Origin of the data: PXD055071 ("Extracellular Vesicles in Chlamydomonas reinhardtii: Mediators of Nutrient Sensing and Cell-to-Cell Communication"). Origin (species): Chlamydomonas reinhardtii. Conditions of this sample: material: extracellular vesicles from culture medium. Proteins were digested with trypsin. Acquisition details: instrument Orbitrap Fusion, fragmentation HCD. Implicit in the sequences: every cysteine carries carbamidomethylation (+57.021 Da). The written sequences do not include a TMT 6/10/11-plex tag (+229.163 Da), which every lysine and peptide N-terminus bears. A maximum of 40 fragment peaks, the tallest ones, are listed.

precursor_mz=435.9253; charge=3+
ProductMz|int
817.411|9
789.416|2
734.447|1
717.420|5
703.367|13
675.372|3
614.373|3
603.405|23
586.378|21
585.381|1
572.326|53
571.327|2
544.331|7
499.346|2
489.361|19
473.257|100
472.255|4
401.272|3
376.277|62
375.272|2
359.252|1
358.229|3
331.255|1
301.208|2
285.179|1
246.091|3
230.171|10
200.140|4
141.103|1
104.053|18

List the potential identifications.
AGDVMNIK
Estimated probability: 0.99

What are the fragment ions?
376.277 y1
489.361 y2
603.405 y3
734.447 y4
301.208 b1
358.229 b2
473.257 b3
572.326 b4
703.367 b5
817.411 b6
359.252 y1-17
586.378 y3-17
717.420 y4-17
544.331 a4
675.372 a5
789.416 a6
246.091 internal-MN
104.053 M immonium
230.171 tag ion

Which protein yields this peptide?
Uncharacterized protein (CHLRE_18g750047v5, A0A2K3CNK7), residues 3766 to 3773 (not unique: other genes encoding it, 3).